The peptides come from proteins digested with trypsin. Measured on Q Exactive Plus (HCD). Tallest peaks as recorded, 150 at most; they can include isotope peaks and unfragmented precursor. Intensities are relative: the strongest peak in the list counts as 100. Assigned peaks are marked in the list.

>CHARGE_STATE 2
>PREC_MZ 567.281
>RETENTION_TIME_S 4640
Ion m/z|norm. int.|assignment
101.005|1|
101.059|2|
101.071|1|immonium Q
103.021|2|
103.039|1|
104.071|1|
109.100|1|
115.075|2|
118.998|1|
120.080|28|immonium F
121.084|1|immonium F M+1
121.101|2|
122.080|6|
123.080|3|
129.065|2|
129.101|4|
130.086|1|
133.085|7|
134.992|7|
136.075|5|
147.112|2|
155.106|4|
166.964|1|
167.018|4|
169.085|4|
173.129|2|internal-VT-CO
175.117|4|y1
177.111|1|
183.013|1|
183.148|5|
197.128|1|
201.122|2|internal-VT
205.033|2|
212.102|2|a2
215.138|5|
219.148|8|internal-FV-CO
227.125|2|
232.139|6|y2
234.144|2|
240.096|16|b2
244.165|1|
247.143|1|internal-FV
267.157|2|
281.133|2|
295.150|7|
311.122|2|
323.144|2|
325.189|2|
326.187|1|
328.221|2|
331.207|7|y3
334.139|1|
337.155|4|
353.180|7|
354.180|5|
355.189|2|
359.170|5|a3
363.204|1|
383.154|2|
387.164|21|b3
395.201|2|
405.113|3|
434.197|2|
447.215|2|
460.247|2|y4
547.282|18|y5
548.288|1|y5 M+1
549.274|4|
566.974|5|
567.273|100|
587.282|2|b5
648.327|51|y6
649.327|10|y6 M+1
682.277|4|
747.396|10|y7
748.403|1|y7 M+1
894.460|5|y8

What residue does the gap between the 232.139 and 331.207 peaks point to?
The gap equals 99.068 and corresponds to valine (V), which has a residue mass of 99.068.

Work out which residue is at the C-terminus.
R (arginine).

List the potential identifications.
[-17.0265]-QQFVTSEVGR (confidence 0.99)

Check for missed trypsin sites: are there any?
There are none.